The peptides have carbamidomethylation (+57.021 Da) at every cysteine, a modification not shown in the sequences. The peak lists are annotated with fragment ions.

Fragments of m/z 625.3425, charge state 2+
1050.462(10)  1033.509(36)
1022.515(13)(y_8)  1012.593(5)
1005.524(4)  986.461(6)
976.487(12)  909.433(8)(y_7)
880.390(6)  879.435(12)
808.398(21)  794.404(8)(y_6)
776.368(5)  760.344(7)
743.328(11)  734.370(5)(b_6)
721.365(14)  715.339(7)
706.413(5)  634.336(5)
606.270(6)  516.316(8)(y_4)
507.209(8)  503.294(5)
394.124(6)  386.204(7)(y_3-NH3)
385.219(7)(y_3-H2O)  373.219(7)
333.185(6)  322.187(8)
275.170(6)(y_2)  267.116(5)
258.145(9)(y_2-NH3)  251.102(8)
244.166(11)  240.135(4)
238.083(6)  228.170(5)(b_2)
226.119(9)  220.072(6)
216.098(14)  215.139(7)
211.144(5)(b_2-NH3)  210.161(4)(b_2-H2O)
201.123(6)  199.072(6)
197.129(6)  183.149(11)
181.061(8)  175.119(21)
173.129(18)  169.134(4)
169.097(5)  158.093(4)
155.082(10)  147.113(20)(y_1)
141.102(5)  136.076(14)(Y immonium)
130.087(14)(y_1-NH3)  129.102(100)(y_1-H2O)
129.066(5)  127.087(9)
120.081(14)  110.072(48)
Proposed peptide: KVIDYDLQQK
How sure: 0.99
Modifications: none; Theoretical neutral mass: 1248.6714 Da; Precursor mass error: -0.8 ppm; Bonds covered: 6 of 9; Specificity: one end was not made by the enzyme

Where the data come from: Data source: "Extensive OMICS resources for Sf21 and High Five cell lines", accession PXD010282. Species in the dataset: Spodoptera frugiperda and Trichoplusia ni. Sample conditions: strain: Sf21; material: cells; extract: tryptic peptides, high pH reversed-phase prefractionated; method: MaxQuant Andromeda peak list, HCD FTMS. Digestion protease: trypsin. Note that fragments of known charge are reported as if singly charged.